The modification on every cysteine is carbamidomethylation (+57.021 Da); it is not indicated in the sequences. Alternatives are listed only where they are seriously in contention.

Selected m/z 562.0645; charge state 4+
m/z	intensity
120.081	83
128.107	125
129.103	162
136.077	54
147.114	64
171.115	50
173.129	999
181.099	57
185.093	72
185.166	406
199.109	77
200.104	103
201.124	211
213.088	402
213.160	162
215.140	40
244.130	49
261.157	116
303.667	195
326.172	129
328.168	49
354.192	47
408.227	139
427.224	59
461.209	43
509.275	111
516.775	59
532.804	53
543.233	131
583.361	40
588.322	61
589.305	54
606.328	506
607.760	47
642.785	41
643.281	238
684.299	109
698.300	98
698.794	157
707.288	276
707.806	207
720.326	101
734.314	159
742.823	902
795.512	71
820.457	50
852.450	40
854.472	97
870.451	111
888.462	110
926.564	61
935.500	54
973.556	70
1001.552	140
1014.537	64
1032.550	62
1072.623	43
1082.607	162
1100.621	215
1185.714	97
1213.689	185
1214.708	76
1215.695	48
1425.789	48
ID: LVALRLEMSSLPDLTPTFNK (confident)
Modifications: none | Calculated mass: 2244.2188 Da | Precursor mass error: +4.5 ppm | Intensity explained: 39% | Bonds covered: 13 of 19 | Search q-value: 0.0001 | Taxon: Homo sapiens | Observed mass: 2244.229 Da | Order taken from the database: L1-V2, A3-E7
Annotation: 120.081 imm. F, 129.103 y1-H2O, 147.114 y1, 185.166 a2, 213.160 b2, 244.130 y2-NH3, 261.157 y2, 303.667 y5++, 326.172 int(LPD), 354.192 y6++, 408.227 y3, 427.224 int(PDLT), 461.209 int(LEMS), 509.275 y4, 516.775 y9++, 588.322 y5-H2O, 589.305 y5-NH3, 606.328 y5, 795.512 b7, 820.457 y7, 926.564 b8, 935.500 y8, 1014.537 y9-H2O, 1032.550 y9, 1072.623 a10, 1082.607 b10-H2O, 1100.621 b10, 1185.714 a11, 1213.689 b11, 1425.789 b13

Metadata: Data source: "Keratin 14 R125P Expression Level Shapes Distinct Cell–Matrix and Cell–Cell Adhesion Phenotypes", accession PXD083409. Organism of origin: Homo sapiens. Recorded for this sample: material: integrin adhesion complexes from keratinocytes; time: 72 h culture; extract: DTBP-crosslinked integrin adhesion complex isolation, in-gel trypsin digestion. The digest was prepared with trypsin. Measured on Q Exactive HF.